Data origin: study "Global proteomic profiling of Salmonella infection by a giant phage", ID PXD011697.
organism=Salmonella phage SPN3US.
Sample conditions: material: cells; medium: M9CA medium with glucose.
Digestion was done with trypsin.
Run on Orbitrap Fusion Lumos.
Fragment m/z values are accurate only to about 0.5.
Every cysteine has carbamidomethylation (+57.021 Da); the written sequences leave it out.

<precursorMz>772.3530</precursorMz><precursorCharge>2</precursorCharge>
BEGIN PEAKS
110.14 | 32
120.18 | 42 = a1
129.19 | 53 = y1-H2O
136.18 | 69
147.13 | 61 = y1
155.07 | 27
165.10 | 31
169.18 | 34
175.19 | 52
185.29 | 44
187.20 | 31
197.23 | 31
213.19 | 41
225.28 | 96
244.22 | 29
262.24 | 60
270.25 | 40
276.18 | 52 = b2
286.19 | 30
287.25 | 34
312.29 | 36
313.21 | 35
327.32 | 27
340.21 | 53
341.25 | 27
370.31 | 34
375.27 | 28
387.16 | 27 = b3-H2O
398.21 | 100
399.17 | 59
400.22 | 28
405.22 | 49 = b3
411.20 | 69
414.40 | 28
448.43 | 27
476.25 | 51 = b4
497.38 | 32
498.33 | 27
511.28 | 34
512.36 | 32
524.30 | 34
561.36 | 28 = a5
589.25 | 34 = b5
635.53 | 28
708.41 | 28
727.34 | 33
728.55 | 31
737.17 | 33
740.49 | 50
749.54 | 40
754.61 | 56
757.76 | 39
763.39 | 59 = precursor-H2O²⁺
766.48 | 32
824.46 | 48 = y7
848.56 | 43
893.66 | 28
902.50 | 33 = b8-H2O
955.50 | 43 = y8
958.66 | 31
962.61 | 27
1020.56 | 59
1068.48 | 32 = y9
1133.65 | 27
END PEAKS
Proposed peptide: M(ox)QEALMSLMQM(ox)AK - 55%; or M(ox)QEALMSLM(ox)QMAK - 45%
Measured neutral mass: 1542.691 Da